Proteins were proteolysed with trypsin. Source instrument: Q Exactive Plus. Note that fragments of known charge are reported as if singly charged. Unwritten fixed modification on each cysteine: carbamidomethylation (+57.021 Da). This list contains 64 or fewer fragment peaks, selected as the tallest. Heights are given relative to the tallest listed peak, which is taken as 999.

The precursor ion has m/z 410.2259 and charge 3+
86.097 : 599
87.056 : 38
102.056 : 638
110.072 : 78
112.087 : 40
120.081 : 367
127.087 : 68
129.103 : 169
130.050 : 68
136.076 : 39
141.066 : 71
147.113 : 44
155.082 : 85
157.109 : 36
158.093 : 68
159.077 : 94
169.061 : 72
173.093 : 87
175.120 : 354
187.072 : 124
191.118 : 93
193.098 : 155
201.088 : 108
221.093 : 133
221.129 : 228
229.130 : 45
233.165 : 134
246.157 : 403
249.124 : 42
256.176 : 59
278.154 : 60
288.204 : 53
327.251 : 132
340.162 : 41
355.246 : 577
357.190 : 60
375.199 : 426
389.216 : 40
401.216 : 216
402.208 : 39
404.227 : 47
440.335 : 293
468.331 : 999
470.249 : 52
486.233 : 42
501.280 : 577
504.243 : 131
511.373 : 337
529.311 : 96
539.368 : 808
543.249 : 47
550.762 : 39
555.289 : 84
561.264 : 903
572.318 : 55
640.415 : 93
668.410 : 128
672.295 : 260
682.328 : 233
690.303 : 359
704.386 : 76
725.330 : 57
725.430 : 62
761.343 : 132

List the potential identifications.
  RVVLAEGEEAR - near certain

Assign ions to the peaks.
86.097 L/I immonium | 102.056 E immonium | 112.087 R-NH3 immonium | 157.109 y1-H2O | 158.093 y1-NH3 | 159.077 internal-EG-CO | 169.061 internal-EG-H2O | 173.093 internal-AE-CO | 175.120 y1 | 187.072 internal-EG | 201.088 internal-AE | 229.130 y2-NH3 | 246.157 y2 | 256.176 b2 | 327.251 a3 | 355.246 b3 | 357.190 y3-H2O | 375.199 y3 | 404.227 prec-H2O 3+ | 440.335 a4 | 468.331 b4 | 486.233 y4-H2O | 504.243 y4 | 511.373 a5 | 539.368 b5 | 543.249 y5-H2O | 561.264 y5 | 640.415 a6 | 668.410 b6 | 672.295 y6-H2O | 690.303 y6 | 725.430 b7 | 761.343 y7

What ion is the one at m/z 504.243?
The signal at m/z 504.243 is annotated y4: the last 4 residues (EEAR), charge 1+.

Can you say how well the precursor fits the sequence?
With a calculated m/z of 410.2263, the error comes to -1.0 ppm.

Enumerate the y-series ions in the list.
y1, y2, y3, y4, y5, y6 and y7.

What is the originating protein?
NADP-dependent malic enzyme (DP202_01550, A0A330GL58), residues 444 to 454 (shared; other genes: 8).